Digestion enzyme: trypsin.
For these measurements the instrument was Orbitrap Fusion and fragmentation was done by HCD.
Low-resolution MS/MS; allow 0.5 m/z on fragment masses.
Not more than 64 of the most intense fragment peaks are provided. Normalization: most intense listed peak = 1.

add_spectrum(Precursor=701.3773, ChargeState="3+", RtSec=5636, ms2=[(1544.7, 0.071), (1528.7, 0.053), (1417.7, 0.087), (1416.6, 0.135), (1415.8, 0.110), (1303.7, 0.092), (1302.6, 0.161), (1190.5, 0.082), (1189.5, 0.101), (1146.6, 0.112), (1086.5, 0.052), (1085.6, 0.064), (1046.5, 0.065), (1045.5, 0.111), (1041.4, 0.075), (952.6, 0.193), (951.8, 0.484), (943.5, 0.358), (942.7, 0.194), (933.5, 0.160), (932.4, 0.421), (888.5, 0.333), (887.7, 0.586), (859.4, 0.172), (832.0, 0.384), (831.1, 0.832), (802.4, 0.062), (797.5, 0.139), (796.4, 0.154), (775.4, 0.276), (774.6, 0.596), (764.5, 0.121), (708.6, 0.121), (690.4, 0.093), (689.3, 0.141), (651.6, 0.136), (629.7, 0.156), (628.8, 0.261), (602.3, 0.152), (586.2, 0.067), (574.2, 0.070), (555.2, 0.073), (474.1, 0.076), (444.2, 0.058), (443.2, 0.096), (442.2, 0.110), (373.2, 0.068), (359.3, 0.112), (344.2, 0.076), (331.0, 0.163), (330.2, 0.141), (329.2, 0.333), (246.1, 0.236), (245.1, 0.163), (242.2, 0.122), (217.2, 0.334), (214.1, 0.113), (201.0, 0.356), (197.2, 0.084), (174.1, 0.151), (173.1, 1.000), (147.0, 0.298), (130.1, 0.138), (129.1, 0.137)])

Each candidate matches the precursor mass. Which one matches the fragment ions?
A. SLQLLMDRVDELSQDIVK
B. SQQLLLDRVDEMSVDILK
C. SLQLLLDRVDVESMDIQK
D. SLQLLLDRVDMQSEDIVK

Candidate A: SLQLLMDRVDELSQDIVK.

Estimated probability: 0.99
What each peak is:
129.1	y1-H2O
130.1	y1-NH3
147.0	y1
173.1	a2
201.0	b2
246.1	y2
329.2	b3
359.3	y3
442.2	b4
474.1	y4
555.2	b5
602.3	y5
651.6	y11^2
689.3	y6
774.6	y13^2
802.4	y7
831.1	y14^2
887.7	y15^2
951.8	y16^2
1416.6	y12
1417.7	y12 M+1